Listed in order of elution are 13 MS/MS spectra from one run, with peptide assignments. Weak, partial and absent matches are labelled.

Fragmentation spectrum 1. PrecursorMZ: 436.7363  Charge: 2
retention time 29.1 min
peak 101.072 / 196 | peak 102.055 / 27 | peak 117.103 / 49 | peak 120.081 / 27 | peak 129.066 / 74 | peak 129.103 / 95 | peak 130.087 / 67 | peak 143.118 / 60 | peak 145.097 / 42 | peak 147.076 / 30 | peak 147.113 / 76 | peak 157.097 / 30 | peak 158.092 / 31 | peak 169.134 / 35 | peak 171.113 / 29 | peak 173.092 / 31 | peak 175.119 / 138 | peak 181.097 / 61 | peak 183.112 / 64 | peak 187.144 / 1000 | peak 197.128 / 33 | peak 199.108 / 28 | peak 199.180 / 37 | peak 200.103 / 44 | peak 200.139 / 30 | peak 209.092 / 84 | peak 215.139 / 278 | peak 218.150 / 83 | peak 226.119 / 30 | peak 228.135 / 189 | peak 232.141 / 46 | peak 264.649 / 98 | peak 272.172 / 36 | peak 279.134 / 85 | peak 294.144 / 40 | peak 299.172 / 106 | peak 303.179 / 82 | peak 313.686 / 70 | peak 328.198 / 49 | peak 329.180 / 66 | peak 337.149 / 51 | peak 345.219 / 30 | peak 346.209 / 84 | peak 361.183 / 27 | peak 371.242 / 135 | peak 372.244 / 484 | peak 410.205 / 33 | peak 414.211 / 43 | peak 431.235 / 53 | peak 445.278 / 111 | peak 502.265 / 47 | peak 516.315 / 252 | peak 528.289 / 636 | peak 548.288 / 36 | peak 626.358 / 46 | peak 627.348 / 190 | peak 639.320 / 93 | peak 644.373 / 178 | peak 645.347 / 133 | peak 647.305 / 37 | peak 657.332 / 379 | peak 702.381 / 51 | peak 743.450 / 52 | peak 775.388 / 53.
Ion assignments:
  175.119 y1
  232.141 y2
  303.179 y3
  431.235 y4
  528.289 y5
  264.649 y5++
  657.332 y6
  215.139 b2
  158.092 y1-NH3
  414.211 y4-NH3
  639.320 y6-H2O
  197.128 b2-H2O
  187.144 a2
  129.066 int. AG
  200.103 int. QA
  226.119 int. PQ
  101.072 imm. Q
  102.055 imm. E
Peptide call: TIEPQAGR selected as M+1
Estimated confidence: firm, 99%
Formula: C36H62N12O13; Bond coverage: 6 of 7

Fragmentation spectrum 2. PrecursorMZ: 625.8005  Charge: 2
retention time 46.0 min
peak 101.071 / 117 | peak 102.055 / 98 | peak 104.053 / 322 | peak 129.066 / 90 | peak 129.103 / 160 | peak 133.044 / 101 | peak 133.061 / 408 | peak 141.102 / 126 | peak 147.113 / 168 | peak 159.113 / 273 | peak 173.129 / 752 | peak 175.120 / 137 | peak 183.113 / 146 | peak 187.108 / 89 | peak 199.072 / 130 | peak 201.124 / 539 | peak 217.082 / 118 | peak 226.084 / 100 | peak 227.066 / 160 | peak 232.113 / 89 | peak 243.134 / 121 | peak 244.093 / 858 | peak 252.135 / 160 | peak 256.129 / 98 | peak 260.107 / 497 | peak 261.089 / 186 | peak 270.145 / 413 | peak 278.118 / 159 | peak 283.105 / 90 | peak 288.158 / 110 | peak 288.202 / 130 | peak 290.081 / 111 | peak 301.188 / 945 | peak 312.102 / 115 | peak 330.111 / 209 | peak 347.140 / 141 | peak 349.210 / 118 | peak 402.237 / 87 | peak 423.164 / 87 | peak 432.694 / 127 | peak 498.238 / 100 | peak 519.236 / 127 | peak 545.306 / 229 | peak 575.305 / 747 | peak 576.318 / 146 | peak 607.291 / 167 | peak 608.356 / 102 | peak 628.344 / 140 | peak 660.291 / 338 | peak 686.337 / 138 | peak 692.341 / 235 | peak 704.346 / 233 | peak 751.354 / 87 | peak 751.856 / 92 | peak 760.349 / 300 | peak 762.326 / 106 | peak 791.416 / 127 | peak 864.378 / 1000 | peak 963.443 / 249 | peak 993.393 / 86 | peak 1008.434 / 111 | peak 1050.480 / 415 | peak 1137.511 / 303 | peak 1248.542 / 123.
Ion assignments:
  147.113 y1
  349.210 y3
  575.305 y5
  704.346 y6
  864.378 y7
  432.694 y7++
  963.443 y8
  1050.480 y9
  1137.511 y10
  201.124 b2
  288.158 b3
  129.103 y1-H2O
  686.337 y6-H2O
  183.113 b2-H2O
  270.145 b3-H2O
  173.129 a2
  347.140 int. SVC[Carbamidomethyl]
  102.055 imm. E
  133.044 imm. C(cam)
Peptide call: LSSVC[Carbamidomethyl]EPETTK
Estimated confidence: firm, 99%
Formula: C51H87N13O21S; Bond coverage: 8 of 10

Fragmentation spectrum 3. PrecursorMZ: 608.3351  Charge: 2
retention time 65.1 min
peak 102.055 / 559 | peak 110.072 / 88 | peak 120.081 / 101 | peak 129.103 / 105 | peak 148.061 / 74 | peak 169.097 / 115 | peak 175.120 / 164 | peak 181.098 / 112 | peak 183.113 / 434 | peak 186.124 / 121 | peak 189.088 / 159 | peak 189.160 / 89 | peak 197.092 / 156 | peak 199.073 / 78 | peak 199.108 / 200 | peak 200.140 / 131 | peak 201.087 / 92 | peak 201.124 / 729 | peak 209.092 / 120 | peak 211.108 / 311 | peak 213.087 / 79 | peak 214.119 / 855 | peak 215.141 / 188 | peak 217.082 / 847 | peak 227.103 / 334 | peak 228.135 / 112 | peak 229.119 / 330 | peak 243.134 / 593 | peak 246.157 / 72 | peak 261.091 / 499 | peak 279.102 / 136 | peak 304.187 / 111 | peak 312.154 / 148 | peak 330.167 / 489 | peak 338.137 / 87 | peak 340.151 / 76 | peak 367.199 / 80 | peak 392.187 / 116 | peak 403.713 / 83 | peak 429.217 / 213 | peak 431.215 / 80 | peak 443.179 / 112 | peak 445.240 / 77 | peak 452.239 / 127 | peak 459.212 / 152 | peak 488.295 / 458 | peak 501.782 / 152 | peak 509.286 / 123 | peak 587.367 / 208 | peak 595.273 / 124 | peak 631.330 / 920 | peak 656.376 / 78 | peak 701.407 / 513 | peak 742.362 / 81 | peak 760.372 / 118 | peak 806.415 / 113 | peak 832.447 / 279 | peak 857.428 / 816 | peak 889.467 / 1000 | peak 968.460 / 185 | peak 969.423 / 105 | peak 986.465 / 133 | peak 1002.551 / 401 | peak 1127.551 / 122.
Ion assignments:
  175.120 y1
  246.157 y2
  488.295 y4
  587.367 y5
  701.407 y6
  832.447 y7
  889.467 y8
  445.240 y8++
  1002.551 y9
  501.782 y9++
  214.119 b2
  197.092 b2-NH3
  367.199 b4-NH3
  186.124 a2
Peptide call: VNLGMNVGK[Carbamidomethyl]AR
Estimated confidence: fair, 75%

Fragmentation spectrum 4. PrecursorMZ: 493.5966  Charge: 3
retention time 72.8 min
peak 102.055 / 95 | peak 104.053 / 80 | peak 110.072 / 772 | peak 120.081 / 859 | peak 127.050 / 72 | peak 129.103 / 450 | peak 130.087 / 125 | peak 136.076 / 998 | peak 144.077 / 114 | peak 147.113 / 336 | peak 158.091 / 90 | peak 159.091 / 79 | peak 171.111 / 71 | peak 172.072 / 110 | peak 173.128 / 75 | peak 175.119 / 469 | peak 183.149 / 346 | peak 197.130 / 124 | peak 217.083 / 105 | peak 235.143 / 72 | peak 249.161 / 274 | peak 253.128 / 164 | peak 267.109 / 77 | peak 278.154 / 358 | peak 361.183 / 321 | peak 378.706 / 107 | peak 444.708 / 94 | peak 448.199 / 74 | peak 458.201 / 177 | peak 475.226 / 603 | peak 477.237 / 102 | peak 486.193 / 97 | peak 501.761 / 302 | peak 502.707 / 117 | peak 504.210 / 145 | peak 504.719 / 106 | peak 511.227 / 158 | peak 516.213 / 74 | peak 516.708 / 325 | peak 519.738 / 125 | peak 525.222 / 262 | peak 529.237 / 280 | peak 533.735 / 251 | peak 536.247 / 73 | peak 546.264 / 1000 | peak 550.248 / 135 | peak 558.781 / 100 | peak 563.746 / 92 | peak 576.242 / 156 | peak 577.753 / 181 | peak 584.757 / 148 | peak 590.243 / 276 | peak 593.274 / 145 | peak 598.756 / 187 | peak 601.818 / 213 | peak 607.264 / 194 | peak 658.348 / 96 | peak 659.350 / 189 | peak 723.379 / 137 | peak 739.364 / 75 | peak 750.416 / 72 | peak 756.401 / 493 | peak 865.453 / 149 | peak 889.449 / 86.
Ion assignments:
  175.119 y1
  750.416 y5
  865.453 y6
  501.761 y7++
  601.818 y9++
  158.091 y1-NH3
  249.161 a2
  110.072 imm. H
  136.076 imm. Y
Peptide call: YLSLHDNK[Carbamidomethyl]YIR
Estimated confidence: fair, 65%

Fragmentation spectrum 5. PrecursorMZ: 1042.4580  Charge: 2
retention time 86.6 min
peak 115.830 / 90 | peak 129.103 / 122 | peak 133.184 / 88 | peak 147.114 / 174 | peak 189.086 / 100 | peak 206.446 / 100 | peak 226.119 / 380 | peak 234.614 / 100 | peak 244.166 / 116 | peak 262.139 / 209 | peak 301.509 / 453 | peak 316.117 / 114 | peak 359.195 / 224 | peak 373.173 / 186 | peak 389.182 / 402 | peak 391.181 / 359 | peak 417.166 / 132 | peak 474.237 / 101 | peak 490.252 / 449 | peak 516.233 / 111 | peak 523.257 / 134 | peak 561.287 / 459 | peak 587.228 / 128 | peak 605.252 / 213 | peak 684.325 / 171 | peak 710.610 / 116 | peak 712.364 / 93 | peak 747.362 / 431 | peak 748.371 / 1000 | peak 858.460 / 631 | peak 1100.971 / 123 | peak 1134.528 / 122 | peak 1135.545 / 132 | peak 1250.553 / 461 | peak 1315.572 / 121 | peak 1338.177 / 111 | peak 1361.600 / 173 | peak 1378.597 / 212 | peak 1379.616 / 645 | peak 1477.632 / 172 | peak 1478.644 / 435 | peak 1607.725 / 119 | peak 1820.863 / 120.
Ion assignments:
  147.114 y1
  262.139 y2
  391.181 y3
  490.252 y4
  561.287 y5
  858.460 y8
  1134.528 y10
  1378.597 y12
  189.086 b2
  605.252 b6
  129.103 y1-H2O
  373.173 y3-H2O
  1361.600 y12-NH3
  587.228 b6-H2O
Peptide call: STTGEEVEDM[Oxidation]EPSLAVEDK selected as M+2
Estimated confidence: firm, 99%
Formula: C84H136N20O39S; Bond coverage: 10 of 18

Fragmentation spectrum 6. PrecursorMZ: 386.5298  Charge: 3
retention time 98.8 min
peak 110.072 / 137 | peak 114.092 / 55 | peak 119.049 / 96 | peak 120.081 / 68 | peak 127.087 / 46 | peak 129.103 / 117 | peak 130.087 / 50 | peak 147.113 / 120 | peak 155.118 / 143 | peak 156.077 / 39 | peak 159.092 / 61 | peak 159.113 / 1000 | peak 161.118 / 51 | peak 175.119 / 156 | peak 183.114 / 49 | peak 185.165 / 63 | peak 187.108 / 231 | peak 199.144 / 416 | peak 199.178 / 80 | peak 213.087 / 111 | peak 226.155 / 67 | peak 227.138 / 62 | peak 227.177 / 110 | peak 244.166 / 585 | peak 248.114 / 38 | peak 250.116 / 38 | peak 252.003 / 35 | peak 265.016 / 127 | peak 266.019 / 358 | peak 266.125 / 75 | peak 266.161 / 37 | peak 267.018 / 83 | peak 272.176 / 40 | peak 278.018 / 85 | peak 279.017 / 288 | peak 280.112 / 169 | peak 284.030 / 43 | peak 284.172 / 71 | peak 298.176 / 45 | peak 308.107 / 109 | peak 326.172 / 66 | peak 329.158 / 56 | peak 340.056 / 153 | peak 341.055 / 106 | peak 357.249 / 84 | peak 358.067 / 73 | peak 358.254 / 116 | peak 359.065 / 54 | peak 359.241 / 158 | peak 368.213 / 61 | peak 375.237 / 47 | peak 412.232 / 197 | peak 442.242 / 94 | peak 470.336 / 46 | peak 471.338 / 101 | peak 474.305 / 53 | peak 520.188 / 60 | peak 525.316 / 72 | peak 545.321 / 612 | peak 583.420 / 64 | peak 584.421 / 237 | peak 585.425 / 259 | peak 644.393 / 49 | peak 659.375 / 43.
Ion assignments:
  147.113 y1
  284.172 y2
  412.232 y4
  525.316 y5
  308.107 b2
  520.188 b4
  129.103 y1-H2O
  130.087 y1-NH3
  266.161 y2-H2O
  368.213 y7-H2O++
  280.112 a2
  110.072 imm. H
  120.081 imm. F
Peptide call: C[Carbamidomethyl]FPDIIGAHK
Estimated confidence: tentative, 60%
Close rivals: C[Carbamidomethyl]FPDILGAHK, speculative, 20%

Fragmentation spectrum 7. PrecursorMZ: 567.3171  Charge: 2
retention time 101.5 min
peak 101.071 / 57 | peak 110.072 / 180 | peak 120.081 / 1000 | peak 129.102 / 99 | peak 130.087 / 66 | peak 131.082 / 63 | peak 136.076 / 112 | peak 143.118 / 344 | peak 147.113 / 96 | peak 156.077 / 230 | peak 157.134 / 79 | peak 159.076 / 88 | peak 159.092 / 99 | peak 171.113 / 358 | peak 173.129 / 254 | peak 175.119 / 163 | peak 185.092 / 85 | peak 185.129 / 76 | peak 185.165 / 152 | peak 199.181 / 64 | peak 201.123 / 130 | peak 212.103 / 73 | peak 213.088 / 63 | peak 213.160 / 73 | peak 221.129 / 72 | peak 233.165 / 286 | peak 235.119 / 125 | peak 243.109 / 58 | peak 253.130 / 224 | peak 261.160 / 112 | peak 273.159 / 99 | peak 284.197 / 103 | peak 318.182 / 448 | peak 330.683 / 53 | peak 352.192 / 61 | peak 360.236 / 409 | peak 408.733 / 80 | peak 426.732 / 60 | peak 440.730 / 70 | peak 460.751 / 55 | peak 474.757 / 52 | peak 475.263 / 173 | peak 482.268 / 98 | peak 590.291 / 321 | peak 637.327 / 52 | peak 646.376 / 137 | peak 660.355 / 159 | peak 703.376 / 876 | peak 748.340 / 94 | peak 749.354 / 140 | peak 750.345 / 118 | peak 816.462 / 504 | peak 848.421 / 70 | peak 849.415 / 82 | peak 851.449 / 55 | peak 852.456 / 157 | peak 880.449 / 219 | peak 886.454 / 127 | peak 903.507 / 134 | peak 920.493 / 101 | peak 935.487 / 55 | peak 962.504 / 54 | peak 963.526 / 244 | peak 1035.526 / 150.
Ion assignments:
  175.119 y1
  360.236 y2
  475.263 y3
  590.291 y4
  703.376 y5
  352.192 y5++
  816.462 y6
  408.733 y6++
  963.526 y7
  482.268 y7++
  171.113 b2
  318.182 b3
  143.118 a2
  233.165 int. LF-CO
  261.160 int. LF
  120.081 imm. F
Peptide call: GLFIIDDK[Carbamidomethyl]R
Estimated confidence: fair, 75%

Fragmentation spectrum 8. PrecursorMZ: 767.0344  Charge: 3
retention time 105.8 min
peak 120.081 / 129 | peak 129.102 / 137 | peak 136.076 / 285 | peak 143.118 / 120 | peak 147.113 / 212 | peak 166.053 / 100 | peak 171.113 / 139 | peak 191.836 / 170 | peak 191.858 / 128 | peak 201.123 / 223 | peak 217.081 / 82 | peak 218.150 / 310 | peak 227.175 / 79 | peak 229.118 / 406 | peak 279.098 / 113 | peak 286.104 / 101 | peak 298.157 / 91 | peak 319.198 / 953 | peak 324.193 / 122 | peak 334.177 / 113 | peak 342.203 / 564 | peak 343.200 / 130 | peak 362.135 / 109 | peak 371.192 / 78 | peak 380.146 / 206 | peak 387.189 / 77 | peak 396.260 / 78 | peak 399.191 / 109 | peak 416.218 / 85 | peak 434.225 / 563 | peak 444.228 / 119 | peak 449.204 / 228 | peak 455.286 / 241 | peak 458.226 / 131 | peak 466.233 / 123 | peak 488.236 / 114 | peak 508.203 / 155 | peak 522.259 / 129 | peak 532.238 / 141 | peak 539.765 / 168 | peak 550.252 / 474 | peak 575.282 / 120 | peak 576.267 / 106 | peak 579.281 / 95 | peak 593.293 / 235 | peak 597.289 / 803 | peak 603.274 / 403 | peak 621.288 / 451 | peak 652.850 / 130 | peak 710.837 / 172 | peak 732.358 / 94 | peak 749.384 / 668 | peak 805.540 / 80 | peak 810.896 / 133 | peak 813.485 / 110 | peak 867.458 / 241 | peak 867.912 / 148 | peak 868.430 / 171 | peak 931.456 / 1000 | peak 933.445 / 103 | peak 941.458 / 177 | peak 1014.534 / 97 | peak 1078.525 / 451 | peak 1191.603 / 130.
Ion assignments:
  147.113 y1
  710.837 y15++
  810.896 y17++
  867.912 y18++
  941.458 y19++
  217.081 b2
  129.102 y1-H2O
  579.281 y12-H2O++
  286.104 b3-H2O
  399.191 b4-H2O
  120.081 imm. F
Peptide call: ESSLFNSLSASSTSSHGSLGSQK selected as M+1
Estimated confidence: good, 90%
Formula: C94H152N28O39; Bond coverage: 6 of 22

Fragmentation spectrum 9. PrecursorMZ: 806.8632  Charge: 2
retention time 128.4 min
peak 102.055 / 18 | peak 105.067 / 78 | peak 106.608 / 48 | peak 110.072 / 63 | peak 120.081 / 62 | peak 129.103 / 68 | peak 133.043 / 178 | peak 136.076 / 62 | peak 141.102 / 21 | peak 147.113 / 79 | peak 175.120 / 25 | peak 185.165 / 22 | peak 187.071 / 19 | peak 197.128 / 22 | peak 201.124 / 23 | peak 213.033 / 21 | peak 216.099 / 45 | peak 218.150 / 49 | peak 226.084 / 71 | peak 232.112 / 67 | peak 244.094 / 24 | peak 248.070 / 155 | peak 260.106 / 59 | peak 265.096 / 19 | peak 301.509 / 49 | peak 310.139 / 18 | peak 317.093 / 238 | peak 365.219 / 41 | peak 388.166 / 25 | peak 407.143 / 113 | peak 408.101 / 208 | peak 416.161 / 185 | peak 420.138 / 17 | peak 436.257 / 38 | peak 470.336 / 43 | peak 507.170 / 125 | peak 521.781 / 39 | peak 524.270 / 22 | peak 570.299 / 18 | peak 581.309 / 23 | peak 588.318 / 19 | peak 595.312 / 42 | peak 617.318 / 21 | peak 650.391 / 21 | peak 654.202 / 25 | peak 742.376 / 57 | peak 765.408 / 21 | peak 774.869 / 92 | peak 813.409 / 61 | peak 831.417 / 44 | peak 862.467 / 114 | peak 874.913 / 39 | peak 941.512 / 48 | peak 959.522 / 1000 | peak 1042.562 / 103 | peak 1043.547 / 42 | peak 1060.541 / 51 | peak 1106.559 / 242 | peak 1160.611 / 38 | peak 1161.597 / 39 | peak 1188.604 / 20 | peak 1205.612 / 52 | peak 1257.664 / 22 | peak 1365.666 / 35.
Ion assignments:
  147.113 y1
  218.150 y2
  365.219 y3
  436.257 y4
  650.391 y6
  765.408 y7
  862.467 y8
  959.522 y9
  1106.559 y10
  1365.666 y12
  248.070 b2
  408.101 b3
  507.170 b4
  654.202 b5
  129.103 y1-H2O
  201.124 y2-NH3
  941.512 y9-H2O
  1042.562 y10-CH4SO
  1188.604 y11-NH3
  774.869 parent-CH4SO++
  232.112 int. C[Carbamidomethyl]V-CO
  260.106 int. C[Carbamidomethyl]V
  310.139 int. PPD
  407.143 int. C[Carbamidomethyl]VM[Oxidation]
  420.138 int. C[Carbamidomethyl]C[Carbamidomethyl]V
  524.270 int. PPDLT
  595.312 int. PPDLTA
  120.081 imm. F
  133.043 imm. C(cam)
Peptide call: SC[Carbamidomethyl]C[Carbamidomethyl]VM[Oxidation]PPDLTAFAK
Estimated confidence: firm, 99%
Formula: C68H109N17O22S3; Bond coverage: 11 of 13

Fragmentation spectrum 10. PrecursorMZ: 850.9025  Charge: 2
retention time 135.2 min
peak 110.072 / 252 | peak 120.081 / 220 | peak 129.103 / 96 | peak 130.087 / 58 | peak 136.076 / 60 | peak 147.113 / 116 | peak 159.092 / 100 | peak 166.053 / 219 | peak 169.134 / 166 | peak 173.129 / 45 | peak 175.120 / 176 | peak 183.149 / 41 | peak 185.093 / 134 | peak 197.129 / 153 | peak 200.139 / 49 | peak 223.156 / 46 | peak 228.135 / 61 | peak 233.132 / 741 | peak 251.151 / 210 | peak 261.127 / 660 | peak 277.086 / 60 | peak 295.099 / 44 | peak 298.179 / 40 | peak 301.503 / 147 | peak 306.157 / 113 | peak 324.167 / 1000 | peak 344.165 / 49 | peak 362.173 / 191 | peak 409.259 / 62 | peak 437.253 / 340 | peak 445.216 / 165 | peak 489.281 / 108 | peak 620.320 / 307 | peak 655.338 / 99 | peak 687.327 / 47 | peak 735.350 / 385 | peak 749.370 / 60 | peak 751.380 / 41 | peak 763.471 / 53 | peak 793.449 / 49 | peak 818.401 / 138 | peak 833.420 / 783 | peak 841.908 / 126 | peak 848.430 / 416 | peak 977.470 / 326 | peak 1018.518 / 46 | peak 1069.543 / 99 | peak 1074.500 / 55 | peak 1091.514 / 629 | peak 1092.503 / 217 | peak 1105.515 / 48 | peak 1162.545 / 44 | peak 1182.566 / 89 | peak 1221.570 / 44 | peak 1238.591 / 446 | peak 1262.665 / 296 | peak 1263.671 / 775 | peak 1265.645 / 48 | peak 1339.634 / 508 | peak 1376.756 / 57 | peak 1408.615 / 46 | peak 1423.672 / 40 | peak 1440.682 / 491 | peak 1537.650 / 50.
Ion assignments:
  175.120 y1
  489.281 y4
  620.320 y5
  735.350 y6
  848.430 y7
  977.470 y8
  1091.514 y9
  1238.591 y10
  1339.634 y11
  1440.682 y12
  261.127 b2
  362.173 b3
  1074.500 y9-NH3
  1221.570 y10-NH3
  1423.672 y12-NH3
  197.129 b2-CH4SO
  298.179 b3-CH4SO
  344.165 b3-H2O
  445.216 b4-H2O
  233.132 a2
  841.908 parent-H2O++
  200.139 int. NI-CO
  228.135 int. NI
  120.081 imm. F
Peptide call: M[Oxidation]LTTFNEIDMSNIR
Estimated confidence: firm, 99%
Formula: C71H117N19O25S2; Bond coverage: 10 of 13

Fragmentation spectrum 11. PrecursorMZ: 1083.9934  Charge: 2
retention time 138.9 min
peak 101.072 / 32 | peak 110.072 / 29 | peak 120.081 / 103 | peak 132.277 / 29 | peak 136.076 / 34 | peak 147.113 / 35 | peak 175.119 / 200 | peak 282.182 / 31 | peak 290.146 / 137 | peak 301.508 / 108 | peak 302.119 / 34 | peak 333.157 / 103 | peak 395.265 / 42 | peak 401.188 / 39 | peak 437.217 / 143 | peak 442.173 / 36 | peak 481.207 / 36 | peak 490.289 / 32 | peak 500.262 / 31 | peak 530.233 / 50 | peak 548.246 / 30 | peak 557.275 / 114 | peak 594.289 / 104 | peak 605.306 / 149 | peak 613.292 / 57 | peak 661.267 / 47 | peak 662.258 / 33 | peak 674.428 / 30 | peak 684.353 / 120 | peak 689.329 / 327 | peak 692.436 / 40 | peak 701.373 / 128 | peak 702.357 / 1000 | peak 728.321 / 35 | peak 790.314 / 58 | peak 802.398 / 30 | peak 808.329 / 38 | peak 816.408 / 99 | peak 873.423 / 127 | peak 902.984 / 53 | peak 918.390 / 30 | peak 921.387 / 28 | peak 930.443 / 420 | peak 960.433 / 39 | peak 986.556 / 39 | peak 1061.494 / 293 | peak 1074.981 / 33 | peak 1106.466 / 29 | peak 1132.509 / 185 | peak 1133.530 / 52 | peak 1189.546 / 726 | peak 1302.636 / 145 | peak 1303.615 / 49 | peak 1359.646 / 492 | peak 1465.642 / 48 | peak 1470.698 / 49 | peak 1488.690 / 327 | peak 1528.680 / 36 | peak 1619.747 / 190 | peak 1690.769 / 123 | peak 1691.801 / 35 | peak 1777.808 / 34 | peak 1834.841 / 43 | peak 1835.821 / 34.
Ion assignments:
  175.119 y1
  290.146 y2
  437.217 y3
  605.306 y5
  702.357 y6
  816.408 y7
  873.423 y8
  930.443 y9
  1061.494 y10
  1132.509 y11
  1189.546 y12
  1302.636 y13
  1359.646 y14
  1488.690 y15
  1619.747 y16
  1690.769 y17
  1777.808 y18
  1834.841 y19
  333.157 b3
  548.246 b6
  808.329 b8
  1465.642 b16
  1470.698 y15-H2O
  530.233 b6-H2O
  661.267 b7-H2O
  662.258 b7-NH3
  790.314 b8-H2O
  960.433 b10-H2O
  1074.981 parent-H2O++
  101.072 imm. Q
  120.081 imm. F
Peptide call: FGQGSAMEGLGAMGGNPPAFN[Deamidated]R
Estimated confidence: firm, 99%
Formula: C92H139N27O30S2; Bond coverage: 18 of 21

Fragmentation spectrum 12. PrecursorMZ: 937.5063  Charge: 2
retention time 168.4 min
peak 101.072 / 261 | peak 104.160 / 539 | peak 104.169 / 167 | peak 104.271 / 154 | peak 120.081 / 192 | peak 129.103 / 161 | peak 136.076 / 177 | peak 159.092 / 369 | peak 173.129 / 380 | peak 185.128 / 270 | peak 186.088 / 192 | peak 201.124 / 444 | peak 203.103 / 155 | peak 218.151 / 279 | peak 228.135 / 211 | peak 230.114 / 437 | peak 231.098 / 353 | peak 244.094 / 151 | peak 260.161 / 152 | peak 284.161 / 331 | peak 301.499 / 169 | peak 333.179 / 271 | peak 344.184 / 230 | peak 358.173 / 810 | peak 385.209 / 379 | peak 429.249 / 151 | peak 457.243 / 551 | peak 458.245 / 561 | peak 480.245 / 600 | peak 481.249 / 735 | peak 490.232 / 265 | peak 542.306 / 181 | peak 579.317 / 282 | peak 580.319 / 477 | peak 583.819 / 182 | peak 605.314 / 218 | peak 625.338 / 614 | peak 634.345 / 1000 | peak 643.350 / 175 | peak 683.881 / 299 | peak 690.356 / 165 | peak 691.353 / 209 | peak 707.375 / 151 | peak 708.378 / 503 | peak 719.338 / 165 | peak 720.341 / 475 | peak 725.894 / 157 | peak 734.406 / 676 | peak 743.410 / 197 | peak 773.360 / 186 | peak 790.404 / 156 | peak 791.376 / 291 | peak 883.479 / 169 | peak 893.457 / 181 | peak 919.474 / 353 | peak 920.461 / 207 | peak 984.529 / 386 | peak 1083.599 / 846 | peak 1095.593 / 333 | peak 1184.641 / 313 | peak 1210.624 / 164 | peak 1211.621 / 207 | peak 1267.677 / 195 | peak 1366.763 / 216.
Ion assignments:
  260.161 y3
  201.124 b2
  984.529 b8
  1083.599 b9
  542.306 b9++
  1184.641 b10
  643.350 b11++
  743.410 b13++
  583.819 b10-H2O++
  1267.677 b11-H2O
  634.345 b11-H2O++
  1366.763 b12-H2O
  683.881 b12-H2O++
  734.406 b13-H2O++
  173.129 a2
  344.184 int. TEI
  101.072 imm. Q
  159.092 imm. W
Peptide call: TVWNGQK[Carbamidomethyl]LVTTVTEIAG
Estimated confidence: speculative, 35%

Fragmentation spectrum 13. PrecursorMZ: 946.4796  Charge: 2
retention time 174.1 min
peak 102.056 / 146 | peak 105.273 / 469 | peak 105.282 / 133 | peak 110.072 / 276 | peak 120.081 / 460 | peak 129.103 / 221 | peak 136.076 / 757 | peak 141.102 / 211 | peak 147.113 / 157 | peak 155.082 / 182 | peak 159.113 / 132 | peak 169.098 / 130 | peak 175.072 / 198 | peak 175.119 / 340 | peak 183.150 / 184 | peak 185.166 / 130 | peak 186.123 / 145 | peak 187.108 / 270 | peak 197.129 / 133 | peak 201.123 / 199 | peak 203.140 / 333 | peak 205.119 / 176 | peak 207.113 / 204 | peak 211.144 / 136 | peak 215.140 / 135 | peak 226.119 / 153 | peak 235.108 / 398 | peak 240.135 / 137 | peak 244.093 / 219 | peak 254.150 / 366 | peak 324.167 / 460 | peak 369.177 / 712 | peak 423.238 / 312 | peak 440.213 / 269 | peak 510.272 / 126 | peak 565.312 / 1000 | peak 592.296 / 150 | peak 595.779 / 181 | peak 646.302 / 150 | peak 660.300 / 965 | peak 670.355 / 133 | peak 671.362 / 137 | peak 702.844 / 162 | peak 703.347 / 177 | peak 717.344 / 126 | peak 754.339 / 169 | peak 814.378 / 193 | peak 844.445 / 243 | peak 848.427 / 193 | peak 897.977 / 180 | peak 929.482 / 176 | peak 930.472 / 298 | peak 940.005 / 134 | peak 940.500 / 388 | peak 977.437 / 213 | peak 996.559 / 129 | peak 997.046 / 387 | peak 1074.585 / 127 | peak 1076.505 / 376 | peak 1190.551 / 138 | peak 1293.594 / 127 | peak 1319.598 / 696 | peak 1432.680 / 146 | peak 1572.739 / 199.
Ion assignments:
  203.140 y2
  235.108 b2
  814.378 b7
  977.437 b8
  1076.505 b9
  1190.551 b10
  595.779 b10++
  1319.598 b11
  660.300 b11++
  1432.680 b12
  1572.739 b14-H2O
  207.113 a2
  102.056 imm. E
  110.072 imm. H
  136.076 imm. Y
Peptide call: YAVDEVHYVNEIASVLA
Estimated confidence: firm, 99%
Formula: C86H130N20O28; Bond coverage: 8 of 16

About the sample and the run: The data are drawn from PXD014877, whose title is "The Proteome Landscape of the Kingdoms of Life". Sample conditions: organism: Gallus gallus; fraction: high-pH fraction 7. Peptides were generated by digestion with trypsin. The measurements used Q Exactive as the mass spectrometer and HCD for fragmentation.